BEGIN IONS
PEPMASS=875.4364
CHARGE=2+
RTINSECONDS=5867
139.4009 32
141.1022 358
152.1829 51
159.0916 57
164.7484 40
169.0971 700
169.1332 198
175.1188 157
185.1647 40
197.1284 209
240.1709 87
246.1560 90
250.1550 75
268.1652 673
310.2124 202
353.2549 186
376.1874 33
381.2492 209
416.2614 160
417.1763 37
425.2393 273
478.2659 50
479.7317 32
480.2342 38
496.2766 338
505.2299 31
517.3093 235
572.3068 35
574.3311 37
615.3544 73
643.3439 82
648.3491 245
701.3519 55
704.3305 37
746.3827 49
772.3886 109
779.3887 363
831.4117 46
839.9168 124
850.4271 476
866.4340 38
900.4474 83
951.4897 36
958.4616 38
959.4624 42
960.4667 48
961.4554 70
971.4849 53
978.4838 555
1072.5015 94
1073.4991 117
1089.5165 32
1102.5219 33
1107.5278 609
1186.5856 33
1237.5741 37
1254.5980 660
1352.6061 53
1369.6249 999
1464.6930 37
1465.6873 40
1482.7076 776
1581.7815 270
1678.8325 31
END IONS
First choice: APVLDFEQAMMTGLAR [0.99]
Precursor error: -0.4 ppm
Intensity explained: 93%
Backbone bonds with an ion: 14 of 15
Neutral mass: 1748.858 Da
Order not shown by the fragments: G13-L14
Ions assigned:
* 1369.6249 = y12
* 1482.7076 = y13
* 169.0971 = b2
* 268.1652 = b3
* 1254.5980 = y11
* 1107.5278 = y10
* 978.4838 = y9
* 850.4271 = y8
* 779.3887 = y7
* 141.1022 = a2
* 496.2766 = b5
* 425.2393 = internal PVLD
* 1581.7815 = y14
* 648.3491 = y6
* 517.3093 = y5
* 197.1284 = internal PV
* 381.2492 = b4
* 310.2124 = internal PVL
* 169.1332 = internal PV-CO
* 353.2549 = a4
* 416.2614 = y4
* 175.1188 = y1
* 839.9168 = y15^2
* 772.3886 = b7
* 246.1560 = y2
* 240.1709 = a3
* 900.4474 = b8
* 643.3439 = b6
* 250.1550 = b3-H2O
* 615.3544 = a6
* 961.4554 = y9-NH3
* 701.3519 = internal PVLDFE
* 971.4849 = b9
* 1352.6061 = y12-NH3
* 478.2659 = b5-H2O
* 960.4667 = y9-H2O
* 831.4117 = y15-NH3^2
* 1465.6873 = y13-NH3
* 866.4340 = parent-H2O^2
* 1237.5741 = y11-NH3
* 1464.6930 = y13-H2O
* 572.3068 = internal PVLDF
* 1102.5219 = b10
* 376.1874 = internal LDF
* 1089.5165 = y10-H2O
* 505.2299 = internal LDFE
* 1678.8325 = y15

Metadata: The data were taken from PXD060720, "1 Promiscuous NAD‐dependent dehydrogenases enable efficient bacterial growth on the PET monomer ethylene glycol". Sample origin: Paracoccus denitrificans SD1. Recorded for this sample: material: cells. Protease for the digest: trypsin. Which instrument and fragmentation? Orbitrap Exploris 480 and HCD.